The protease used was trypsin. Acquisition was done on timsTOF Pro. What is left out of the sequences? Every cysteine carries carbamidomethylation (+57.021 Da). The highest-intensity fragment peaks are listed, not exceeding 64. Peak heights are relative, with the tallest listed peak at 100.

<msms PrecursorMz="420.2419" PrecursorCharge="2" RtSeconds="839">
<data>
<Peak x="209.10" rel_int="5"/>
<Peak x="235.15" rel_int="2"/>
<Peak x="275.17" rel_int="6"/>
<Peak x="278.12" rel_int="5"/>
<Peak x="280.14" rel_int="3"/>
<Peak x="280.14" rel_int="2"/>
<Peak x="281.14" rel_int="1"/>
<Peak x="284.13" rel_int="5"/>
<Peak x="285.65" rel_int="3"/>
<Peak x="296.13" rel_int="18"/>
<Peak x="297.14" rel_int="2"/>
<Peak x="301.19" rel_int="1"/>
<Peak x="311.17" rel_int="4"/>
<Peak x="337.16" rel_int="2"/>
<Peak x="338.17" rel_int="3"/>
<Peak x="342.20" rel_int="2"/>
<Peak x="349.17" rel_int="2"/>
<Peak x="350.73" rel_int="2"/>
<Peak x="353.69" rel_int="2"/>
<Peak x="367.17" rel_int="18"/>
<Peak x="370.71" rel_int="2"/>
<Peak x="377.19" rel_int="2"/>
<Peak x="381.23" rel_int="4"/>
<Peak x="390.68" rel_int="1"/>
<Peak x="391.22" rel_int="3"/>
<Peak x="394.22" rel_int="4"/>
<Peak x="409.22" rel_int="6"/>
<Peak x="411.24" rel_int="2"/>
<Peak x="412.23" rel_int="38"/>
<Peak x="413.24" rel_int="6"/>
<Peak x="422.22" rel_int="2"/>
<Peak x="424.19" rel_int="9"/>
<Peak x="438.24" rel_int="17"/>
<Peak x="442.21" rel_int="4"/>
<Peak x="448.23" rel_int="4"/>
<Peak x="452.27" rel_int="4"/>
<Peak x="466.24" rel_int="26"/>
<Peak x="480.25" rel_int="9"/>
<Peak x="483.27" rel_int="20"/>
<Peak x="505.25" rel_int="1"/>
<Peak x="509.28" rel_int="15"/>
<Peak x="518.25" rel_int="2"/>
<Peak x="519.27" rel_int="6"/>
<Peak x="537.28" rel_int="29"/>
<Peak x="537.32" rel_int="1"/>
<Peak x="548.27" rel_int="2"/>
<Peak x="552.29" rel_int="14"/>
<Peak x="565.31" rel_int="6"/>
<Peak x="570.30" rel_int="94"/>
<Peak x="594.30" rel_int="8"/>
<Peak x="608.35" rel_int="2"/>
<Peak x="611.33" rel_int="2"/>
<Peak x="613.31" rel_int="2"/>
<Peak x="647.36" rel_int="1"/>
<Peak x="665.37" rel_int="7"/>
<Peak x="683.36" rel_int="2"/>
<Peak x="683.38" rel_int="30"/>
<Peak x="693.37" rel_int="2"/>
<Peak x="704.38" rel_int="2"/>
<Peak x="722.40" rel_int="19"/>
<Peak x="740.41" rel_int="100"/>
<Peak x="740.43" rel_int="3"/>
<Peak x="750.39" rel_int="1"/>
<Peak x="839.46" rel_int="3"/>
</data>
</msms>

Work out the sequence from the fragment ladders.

Charge 2+ and m/z 420.2419 put the neutral mass of the precursor at 838.469 Da.

y series, C-terminal end first, starting from the mass of water plus a proton (19.018):
y? 275.17: +256.15 = possibly K + Q
y? 412.23: +137.06 = H
y? 483.27: +71.04 = A
y? 570.30: +87.03 = S
y? 683.38: +113.08 = L/I
y? 740.41: +57.03 = G
Beyond the last y ion, up to the whole peptide (MH+): 99.07 = V

b series, N-terminal end first, starting from the mass of a proton (1.007):
b? 565.31: +564.30 = residues not identified by this step
b? 693.37: +128.06 = possibly Q, or A + G
Subtracting water and the last b ion from MH+: 128.10 = K

Together the steps give VGLSAH<gap 128.06>K, with each open stretch written as its mass. Read L as L or I.

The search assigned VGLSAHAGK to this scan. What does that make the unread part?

Gap 128.06 -> AG (128.059)
The whole peptide comes to 838.466 Da, against 838.469 measured.

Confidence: secure, 99%
Identified fragments: y3 +AGK at 275.17; y4 +H at 412.23; y5 +A at 483.27; y6 +S at 570.30; y6++ at 285.65; y7 +L at 683.38; y7++ at 342.20; y8 +G at 740.41; y8++ at 370.71; b6 at 565.31; b8 +AG at 693.37; y4-H2O at 394.22; y5-NH3 at 466.24; y6-H2O at 552.29; y7-H2O at 665.37; y8-H2O at 722.40; a6 at 537.32; precursor-H2O++ at 411.24; internal AH at 209.10; internal SAH-H2O at 278.12; internal SAH at 296.13; internal AHAG at 337.16; internal SAHA at 367.17